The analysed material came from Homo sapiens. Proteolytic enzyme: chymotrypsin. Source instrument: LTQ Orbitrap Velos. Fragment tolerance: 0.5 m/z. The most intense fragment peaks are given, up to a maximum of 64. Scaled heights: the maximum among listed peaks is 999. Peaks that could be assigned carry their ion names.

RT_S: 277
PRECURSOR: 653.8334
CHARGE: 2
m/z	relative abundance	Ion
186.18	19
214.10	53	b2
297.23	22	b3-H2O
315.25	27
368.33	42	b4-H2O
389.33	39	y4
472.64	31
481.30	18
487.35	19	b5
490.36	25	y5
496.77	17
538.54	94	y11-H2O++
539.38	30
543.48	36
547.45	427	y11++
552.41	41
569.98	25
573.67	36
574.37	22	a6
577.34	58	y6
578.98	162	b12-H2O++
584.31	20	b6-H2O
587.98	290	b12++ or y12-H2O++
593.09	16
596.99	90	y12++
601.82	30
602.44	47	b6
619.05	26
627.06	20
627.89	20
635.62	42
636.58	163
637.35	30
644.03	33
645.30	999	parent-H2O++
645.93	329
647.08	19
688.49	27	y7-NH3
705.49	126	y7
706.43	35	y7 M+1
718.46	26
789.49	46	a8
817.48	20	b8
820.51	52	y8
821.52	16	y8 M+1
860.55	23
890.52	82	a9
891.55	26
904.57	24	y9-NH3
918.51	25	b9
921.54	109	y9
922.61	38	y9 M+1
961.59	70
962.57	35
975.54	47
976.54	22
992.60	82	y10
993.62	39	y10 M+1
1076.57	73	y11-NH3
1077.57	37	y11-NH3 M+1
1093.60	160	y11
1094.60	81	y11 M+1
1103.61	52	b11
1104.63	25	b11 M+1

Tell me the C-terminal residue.
N, asparagine.

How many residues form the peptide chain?
Residues: 13.

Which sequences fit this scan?
- NVTATDKSTGKAN | very strong

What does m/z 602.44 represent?
You are looking at b6 at m/z 602.44, which corresponds to the first 6 residues (NVTATD), charge 1+.